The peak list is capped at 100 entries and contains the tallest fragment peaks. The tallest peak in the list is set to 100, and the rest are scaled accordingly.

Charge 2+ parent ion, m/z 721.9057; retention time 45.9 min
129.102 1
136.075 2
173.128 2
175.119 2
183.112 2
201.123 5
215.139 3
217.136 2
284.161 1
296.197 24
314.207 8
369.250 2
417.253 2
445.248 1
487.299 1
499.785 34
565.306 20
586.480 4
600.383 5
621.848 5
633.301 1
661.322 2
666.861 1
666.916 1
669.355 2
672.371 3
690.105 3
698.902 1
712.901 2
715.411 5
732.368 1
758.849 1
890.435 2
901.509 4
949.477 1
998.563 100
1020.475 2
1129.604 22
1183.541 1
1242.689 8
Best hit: VTIMPK[+58.0055]DIQLAR
Reliability: 75%
Not ruled out: -
Annotation: a2 at 173.13 | y1 at 175.12 | b2-H2O at 183.11 | b2 at 201.12 | TI internal at 215.14 | PK[+58.0055] internal at 284.16 | b3-H2O at 296.20 | b3 at 314.21 | a4 at 417.25 | b4 at 445.25 | y4 at 487.30 | y8++ at 499.79 | y9++ at 565.31 | y5 at 600.38 | y10++ at 621.85 | y11++ at 672.37 | p-H2O++ at 712.90 | y6 at 715.41 | y7 at 901.51 | y8 at 998.56 | y9 at 1129.60 | y10 at 1242.69

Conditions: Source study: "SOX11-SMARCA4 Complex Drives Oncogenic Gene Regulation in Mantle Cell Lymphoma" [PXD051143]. Sample source (organism): Homo sapiens. Cleaved with trypsin. MS instrument: Orbitrap Fusion Lumos | fragmentation: HCD.